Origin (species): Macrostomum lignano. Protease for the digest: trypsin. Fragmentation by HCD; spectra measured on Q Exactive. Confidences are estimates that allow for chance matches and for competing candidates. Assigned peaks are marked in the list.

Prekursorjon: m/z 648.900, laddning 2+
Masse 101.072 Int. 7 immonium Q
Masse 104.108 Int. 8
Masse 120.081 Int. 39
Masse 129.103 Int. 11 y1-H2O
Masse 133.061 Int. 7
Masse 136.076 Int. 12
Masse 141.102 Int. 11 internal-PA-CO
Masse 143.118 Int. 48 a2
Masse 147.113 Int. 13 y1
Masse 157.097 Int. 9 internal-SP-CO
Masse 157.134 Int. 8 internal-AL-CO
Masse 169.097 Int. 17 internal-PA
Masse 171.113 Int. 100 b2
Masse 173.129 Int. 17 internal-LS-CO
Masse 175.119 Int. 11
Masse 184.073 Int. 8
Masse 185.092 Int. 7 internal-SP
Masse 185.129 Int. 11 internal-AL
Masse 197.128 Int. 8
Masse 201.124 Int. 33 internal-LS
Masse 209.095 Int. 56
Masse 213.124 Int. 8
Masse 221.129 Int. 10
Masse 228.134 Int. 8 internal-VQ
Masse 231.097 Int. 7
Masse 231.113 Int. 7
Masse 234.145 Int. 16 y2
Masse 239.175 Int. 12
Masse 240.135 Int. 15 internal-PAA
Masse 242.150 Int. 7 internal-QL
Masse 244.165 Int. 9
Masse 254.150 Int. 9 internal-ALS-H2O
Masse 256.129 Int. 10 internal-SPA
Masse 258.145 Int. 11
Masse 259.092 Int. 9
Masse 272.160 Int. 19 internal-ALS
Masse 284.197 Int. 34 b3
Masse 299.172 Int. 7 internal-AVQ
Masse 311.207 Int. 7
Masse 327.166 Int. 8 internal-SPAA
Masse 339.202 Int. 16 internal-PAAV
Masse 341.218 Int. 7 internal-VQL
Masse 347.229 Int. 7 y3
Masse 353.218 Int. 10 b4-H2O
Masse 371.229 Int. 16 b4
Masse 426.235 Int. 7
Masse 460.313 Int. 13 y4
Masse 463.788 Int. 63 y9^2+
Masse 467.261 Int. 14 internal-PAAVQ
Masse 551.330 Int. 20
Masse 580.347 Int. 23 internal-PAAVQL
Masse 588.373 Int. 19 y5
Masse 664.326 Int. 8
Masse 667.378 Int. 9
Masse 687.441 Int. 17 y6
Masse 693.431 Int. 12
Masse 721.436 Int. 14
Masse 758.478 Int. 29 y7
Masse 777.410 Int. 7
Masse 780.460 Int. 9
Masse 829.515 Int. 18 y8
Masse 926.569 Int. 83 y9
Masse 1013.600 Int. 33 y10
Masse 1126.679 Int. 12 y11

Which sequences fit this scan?
VALSPAAVQLLSK [99%]

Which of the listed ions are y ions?
y1, y2, y3, y4, y5, y6, y7, y8, y9, y10 and y11.

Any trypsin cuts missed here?
The peptide contains none.

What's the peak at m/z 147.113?
m/z 147.113 represents y1, namely the last residue (K), charge 1+.

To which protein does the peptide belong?
NAD(P) transhydrogenase, mitochondrial (BOX15_Mlig031306g1, A0A267GWT1), residues 74 to 86 (other genes whose proteins hold it: 3).